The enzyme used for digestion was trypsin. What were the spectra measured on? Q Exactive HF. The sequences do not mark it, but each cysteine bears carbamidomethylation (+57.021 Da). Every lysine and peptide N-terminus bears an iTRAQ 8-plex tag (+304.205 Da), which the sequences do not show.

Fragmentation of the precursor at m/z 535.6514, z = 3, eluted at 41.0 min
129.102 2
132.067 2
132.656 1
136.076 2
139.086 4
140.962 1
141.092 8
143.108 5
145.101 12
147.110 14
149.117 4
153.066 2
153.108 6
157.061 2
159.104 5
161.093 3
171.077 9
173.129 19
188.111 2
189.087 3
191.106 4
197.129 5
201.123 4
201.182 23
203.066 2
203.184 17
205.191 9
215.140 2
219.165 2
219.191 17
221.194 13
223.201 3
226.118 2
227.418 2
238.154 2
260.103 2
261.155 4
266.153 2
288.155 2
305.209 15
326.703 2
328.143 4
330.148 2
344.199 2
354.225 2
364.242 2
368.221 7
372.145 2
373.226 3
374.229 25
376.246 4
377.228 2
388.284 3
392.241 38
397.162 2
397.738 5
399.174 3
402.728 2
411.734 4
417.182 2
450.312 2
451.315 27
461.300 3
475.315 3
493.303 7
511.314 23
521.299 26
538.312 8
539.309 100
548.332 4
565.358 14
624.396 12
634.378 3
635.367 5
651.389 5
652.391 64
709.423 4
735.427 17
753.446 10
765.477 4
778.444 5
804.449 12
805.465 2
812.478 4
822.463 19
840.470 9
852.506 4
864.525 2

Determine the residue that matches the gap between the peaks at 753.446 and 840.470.
Spacing 87.024 -> serine (S), residue mass 87.032.

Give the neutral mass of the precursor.
It comes to 1603.932 Da, via (m/z − 1.00728) × 3.

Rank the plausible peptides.
SFITSISNK (confidence 99%)

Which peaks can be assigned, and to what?
161.09 int(TS-CO) | 171.08 int(TS-H2O) | 173.13 int(SI-CO) | 189.09 int(TS) | 201.12 int(SI) | 288.16 int(SIS) | 305.21 whole tag | 326.70 y3 2+ | 364.24 a1 | 374.23 y4-H2O 2+ | 392.24 b1 | 451.32 y1 | 511.31 a2 | 521.30 b2-H2O | 539.31 b2 | 548.33 y2-NH3 | 565.36 y2 | 624.40 a3 | 634.38 b3-H2O | 635.37 y3-NH3 | 652.39 b3 | 735.43 b4-H2O | 753.45 b4 | 765.48 y4 | 812.48 a5 | 822.46 b5-H2O | 840.47 b5 | 852.51 y5

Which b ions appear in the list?
b1, b2, b3, b4 and b5.

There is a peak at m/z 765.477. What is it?
What appears at m/z 765.477 is y4, namely the last 4 residues (ISNK), charge 1+.

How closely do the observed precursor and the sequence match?
With a calculated m/z of 535.6538, the error comes to -4.4 ppm.